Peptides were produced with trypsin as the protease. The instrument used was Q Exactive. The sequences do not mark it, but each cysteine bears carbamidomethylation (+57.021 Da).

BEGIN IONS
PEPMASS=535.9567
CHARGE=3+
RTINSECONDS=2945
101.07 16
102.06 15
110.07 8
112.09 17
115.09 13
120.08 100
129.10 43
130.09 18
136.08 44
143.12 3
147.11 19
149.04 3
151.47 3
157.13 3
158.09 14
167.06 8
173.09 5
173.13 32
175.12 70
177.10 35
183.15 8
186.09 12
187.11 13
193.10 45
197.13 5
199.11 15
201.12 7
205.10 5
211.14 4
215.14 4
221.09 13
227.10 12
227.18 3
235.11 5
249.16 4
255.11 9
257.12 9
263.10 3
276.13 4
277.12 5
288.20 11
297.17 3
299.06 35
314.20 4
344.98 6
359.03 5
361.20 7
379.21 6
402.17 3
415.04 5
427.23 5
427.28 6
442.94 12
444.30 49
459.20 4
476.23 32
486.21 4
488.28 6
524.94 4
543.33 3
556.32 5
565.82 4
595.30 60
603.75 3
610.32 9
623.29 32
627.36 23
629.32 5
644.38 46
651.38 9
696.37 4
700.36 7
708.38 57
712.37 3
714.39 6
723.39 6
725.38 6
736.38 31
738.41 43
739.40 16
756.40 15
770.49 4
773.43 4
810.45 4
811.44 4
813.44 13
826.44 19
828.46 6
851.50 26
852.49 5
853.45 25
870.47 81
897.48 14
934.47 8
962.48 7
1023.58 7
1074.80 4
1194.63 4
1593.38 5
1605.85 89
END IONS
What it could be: {"GFRDFLPEAEIRR": 0.99}
Modified residues: none | Elemental formula: C72H112N22O20 | Bond coverage: 9 of 12 | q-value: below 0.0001 | Stretches of unproven order: G1-F2, A9-E10, I11-R12
Marked peaks:
Imm-E: 102.06
Imm-R-NH3: 112.09
Imm-F: 120.08
y1-NH3: 158.09
y1: 175.12
a2: 177.10
b2: 205.10
y2-NH3: 314.20
b3: 361.20
y7-NH3++: 427.23
y3-NH3: 427.28
y3: 444.30
b4-NH3: 459.20
b4: 476.23
y4-NH3: 556.32
y9++: 565.82
a5: 595.30
b5: 623.29
y5-NH3: 627.36
b11-H2O++: 629.32
y5: 644.38
PEAEIR internal: 696.37
a6: 708.38
b6: 736.38
y6-NH3: 756.40
y6: 773.43
y7-NH3: 853.45
y7: 870.47
b8: 962.48
p: 1605.85